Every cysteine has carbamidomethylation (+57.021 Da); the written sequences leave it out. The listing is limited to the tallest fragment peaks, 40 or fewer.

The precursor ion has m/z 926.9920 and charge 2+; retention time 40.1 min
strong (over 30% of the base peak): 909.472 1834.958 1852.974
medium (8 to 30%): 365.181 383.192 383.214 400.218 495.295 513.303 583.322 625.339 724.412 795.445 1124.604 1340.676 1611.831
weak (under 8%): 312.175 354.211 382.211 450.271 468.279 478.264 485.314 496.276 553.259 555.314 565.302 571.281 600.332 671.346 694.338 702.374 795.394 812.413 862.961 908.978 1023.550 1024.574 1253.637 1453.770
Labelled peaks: 312.175 -> y2 | 382.211 -> b4-18 | 383.192 -> b4-17 | 383.214 -> y3 | 400.218 -> b4 | 495.295 -> b5-18 | 496.276 -> b5-17 | 513.303 -> b5 | 600.332 -> b6 | 625.339 -> y5 | 724.412 -> y6 | 795.445 -> y7 | 812.413 -> b8-18 | 862.961 -> y16(2+) | 1023.550 -> y9 | 1124.604 -> y10 | 1253.637 -> y11 | 1340.676 -> y12 | 1453.770 -> y13 | 1611.831 -> y15 | 1852.974 -> precursor
Peptide matches:
#1 QIGTLSETIDAVELAHR (confidence 99%)
Modified residues: none
Chemical formula: C79H133N23O28
Calculated mass: 1851.9690 Da
Precursor error: +0.2 ppm
Share of listed intensity explained: 59%
From protein: Enolase (eno, B8GW68)
Position in protein: 340-356
Termini: one end was not made by the enzyme

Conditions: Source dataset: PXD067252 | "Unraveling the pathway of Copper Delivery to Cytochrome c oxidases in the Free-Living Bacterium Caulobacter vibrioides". The sample comes from Caulobacter vibrioides NA1000. Recorded for this sample: strain: NA1000; material: whole cells. The enzyme used for digestion was trypsin. Instrument of acquisition: timsTOF Pro.